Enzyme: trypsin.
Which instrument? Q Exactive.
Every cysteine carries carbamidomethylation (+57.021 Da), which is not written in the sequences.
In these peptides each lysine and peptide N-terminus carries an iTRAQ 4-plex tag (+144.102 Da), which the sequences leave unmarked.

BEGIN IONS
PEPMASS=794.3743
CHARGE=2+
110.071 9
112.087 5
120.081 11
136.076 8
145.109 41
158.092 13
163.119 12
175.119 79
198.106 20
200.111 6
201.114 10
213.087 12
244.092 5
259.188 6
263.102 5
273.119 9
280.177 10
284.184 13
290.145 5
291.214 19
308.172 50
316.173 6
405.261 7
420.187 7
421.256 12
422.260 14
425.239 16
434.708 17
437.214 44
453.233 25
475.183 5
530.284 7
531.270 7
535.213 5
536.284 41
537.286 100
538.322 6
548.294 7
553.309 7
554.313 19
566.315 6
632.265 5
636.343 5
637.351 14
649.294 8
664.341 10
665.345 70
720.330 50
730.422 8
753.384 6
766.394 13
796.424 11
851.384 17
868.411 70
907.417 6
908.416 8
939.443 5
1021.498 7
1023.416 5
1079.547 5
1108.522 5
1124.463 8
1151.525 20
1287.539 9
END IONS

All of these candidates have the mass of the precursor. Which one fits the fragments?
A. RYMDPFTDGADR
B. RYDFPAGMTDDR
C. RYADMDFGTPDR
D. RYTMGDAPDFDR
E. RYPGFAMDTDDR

D (RYTMGDAPDFDR).

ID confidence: 0.99
Peak labels:
ion	m/z
y1	175.119
y2	290.145
y3	437.214
y5	649.294
y6	720.330
y9	1023.416
y10	1124.463
y11	1287.539
b5	753.384
b6	868.411
b6²⁺	434.708
b7	939.443
b9	1151.525
y1-NH3	158.092
y2-NH3	273.119
y3-NH3	420.187
y4-NH3	535.213
y5-NH3	632.265
b3-NH3	548.294
b6-NH3	851.384
internal GDA	244.092
internal PDFD	475.183
immonium R-NH3	112.087
immonium F	120.081
immonium Y	136.076
tag ion	145.109